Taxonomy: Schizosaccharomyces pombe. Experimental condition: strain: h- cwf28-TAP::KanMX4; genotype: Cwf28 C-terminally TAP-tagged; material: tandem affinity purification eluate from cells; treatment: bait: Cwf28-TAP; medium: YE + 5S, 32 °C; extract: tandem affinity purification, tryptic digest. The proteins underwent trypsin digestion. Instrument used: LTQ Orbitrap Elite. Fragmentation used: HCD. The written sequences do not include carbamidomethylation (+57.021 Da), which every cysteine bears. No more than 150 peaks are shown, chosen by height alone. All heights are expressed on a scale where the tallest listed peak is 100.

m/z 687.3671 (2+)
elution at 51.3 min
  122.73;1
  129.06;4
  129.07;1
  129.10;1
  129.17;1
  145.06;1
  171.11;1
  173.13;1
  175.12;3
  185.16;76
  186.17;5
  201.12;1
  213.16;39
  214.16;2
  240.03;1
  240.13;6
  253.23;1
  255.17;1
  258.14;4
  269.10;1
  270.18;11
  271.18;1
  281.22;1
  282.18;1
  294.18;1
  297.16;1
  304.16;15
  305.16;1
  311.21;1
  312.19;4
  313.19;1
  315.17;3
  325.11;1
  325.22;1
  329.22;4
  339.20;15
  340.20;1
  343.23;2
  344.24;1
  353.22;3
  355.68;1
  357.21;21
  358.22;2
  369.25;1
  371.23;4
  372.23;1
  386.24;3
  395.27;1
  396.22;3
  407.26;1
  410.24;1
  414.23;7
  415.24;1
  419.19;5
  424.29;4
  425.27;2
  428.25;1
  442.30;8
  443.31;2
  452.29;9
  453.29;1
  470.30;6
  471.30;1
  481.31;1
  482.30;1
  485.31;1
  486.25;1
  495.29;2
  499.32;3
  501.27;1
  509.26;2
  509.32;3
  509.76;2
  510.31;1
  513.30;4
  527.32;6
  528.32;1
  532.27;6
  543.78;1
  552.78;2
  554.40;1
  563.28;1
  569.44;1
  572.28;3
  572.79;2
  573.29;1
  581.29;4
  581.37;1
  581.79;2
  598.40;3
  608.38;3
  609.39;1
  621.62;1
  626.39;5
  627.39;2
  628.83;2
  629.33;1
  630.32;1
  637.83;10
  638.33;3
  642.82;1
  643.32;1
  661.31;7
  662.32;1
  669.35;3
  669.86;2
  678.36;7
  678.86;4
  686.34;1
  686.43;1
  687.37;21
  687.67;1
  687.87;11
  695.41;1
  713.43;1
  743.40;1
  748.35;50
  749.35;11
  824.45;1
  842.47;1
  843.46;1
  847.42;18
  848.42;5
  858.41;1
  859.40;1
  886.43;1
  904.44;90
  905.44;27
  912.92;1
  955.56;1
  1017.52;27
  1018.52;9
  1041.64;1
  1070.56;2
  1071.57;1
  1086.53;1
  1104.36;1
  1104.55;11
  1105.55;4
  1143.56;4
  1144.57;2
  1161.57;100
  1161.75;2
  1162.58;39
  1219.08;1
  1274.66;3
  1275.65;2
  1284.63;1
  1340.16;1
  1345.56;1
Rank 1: VIGSLGVSEIDER
Match confidence: high
Calculated monoisotopic mass: 1372.7198 Da | Matched intensity: 90% | Bond coverage: 12 of 12 | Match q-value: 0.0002 | Taxon: Schizosaccharomyces pombe
Ions assigned:
145.06 → int. GS
171.11 → int. IG
173.13 → int. SL-CO
175.12 → y1
185.16 → a2
186.17 → a2+i
201.12 → int. SL
213.16 → b2
214.16 → b2+i
240.13 → int. IGS-H2O
258.14 → int. IGS
270.18 → b3
271.18 → b3+i
304.16 → y2
305.16 → y2+i
315.17 → int. GSLG
329.22 → a4
339.20 → b4-H2O
340.20 → b4-H2O+i
357.21 → b4
358.22 → b4+i
371.23 → int. IGSL
372.23 → int. IGSL+i
419.19 → y3
442.30 → a5
443.31 → a5+i
452.29 → b5-H2O
453.29 → b5-H2O+i
470.30 → b5
471.30 → b5+i
499.32 → a6
509.26 → y9²⁺
509.76 → y9²⁺+i
527.32 → b6
528.32 → b6+i
532.27 → y4
543.78 → y10-H2O²⁺
552.78 → y10²⁺
572.28 → y11-H2O²⁺
572.79 → y11-H2O²⁺+i
573.29 → y11-H2O²⁺+2i
581.29 → y11²⁺
581.79 → y11²⁺+i
598.40 → a7
608.38 → b7-H2O
609.39 → b7-H2O+i
626.39 → b7
627.39 → b7+i
628.83 → y12-H2O²⁺
629.33 → y12-H2O²⁺+i
637.83 → y12²⁺
638.33 → y12²⁺+i
661.31 → y5
662.32 → y5+i
678.36 → precursor-H2O²⁺
678.86 → precursor-H2O²⁺+i
687.37 → precursor²⁺
687.87 → precursor²⁺+i
695.41 → b8-H2O
748.35 → y6
749.35 → y6+i
824.45 → b9-H2O
847.42 → y7
848.42 → y7+i
886.43 → y8-H2O
904.44 → y8
905.44 → y8+i
1017.52 → y9
1018.52 → y9+i
1070.56 → b11
1071.57 → b11+i
1104.55 → y10
1105.55 → y10+i
1143.56 → y11-H2O
1144.57 → y11-H2O+i
1161.57 → y11
1162.58 → y11+i
1274.66 → y12